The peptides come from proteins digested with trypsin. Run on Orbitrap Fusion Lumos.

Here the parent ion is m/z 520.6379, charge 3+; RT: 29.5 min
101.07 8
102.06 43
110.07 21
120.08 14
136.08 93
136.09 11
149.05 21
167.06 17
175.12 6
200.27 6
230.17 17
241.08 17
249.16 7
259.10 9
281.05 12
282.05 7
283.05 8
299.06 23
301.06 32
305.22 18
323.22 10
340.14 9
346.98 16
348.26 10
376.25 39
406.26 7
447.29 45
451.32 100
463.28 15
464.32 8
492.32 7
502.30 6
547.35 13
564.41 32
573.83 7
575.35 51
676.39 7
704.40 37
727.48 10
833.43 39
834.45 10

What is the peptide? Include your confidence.
- (+304.21)-AAQEEYIK(+304.21) | 99%

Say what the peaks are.
mz,ion
101.07,imm Q
102.06,imm E
136.08,imm Y
241.08,int(EE-H2O)
259.10,int(EE)
305.22,whole tag
348.26,a1
376.25,b1
447.29,b2
451.32,y1
547.35,a3
564.41,y2
575.35,b3
704.40,b4
727.48,y3
833.43,b5

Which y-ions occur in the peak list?
y1, y2 and y3.

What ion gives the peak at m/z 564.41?
m/z 564.41 is identified as y2, representing the last 2 residues (IK), charge 1+.

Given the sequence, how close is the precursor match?
Calc. m/z 520.6357, error +4.3 ppm.